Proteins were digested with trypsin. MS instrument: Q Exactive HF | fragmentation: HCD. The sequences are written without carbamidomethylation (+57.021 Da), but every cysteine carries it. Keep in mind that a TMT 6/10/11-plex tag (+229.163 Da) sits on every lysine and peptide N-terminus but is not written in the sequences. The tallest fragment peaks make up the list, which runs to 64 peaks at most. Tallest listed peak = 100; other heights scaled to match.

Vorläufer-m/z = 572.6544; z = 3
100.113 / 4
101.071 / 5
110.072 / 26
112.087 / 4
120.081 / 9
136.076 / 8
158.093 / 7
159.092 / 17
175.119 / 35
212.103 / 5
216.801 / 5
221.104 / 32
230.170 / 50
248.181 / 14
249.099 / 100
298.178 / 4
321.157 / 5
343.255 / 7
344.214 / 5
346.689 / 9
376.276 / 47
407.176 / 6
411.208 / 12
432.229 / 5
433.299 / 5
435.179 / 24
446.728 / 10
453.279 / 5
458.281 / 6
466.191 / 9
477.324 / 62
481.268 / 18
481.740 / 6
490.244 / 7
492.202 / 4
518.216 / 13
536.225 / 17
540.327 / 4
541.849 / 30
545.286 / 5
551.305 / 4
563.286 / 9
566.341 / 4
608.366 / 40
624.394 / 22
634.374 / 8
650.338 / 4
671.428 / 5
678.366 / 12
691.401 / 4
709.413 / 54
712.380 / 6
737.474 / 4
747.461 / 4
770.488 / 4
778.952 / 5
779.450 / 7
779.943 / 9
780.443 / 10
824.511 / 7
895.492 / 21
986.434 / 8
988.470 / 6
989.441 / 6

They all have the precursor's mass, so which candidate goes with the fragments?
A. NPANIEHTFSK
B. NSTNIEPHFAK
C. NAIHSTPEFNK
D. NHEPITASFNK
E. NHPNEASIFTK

Answer: E
For the b and y ions, the match counts are 2 for A, 2 for B, 2 for C, 3 for D and 11 for E.

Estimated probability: 0.99
Peak assignments: 110.072 is imm. H; 120.081 is imm. F; 230.170 is tag ion; 344.214 is b1; 346.689 is b4^2; 376.276 is y1; 411.208 is b5^2; 446.728 is b6^2; 453.279 is a2; 477.324 is y2; 481.268 is b2; 490.244 is b7^2; 624.394 is y3; 678.366 is y10-NH3^2; 737.474 is y4; 824.511 is y5